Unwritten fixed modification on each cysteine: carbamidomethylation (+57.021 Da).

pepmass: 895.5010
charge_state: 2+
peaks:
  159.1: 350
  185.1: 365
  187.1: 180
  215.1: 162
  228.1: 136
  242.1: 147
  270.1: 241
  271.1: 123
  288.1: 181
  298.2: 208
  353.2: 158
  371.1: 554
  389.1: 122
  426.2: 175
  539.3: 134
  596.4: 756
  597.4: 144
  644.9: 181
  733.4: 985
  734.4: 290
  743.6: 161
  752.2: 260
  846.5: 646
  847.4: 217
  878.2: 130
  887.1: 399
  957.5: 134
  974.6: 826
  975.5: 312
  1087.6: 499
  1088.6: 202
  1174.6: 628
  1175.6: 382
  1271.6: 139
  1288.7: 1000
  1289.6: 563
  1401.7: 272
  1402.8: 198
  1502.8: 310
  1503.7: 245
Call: WTTLNSLQLHGLQLR(+10.01) (very high)
Formula: C74[13C]6H130N20[15N]4O22; Calculated mass: 1788.9874 Da; Precursor mass error: +0.0 ppm; From protein: RNA cytosine C(5)-methyltransferase NSUN2 (NSUN2, Q08J23); Protein's organism: Homo sapiens; Residues whose order the peaks leave open: W1-T2
Peak identities:
185.1 y1
270.1 b2-H2O
288.1 b2
298.2 y2
371.1 b3-H2O
389.1 b3
426.2 y3
539.3 y4
596.4 y5
597.4 y5 isotope
644.9 y11^2+
733.4 y6
734.4 y6 isotope
752.2 y13^2+
846.5 y7
847.4 y7 isotope
957.5 y8-NH3
974.6 y8
975.5 y8 isotope
1087.6 y9
1088.6 y9 isotope
1174.6 y10
1175.6 y10 isotope
1271.6 y11-NH3
1288.7 y11
1289.6 y11 isotope
1401.7 y12
1402.8 y12 isotope
1502.8 y13
1503.7 y13 isotope

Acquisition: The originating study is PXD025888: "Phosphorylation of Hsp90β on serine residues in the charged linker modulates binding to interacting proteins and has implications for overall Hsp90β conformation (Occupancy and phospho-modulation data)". This sample is of Homo sapiens origin. Data were collected on Orbitrap Fusion. The fragment scans are low resolution (about ±0.5 m/z).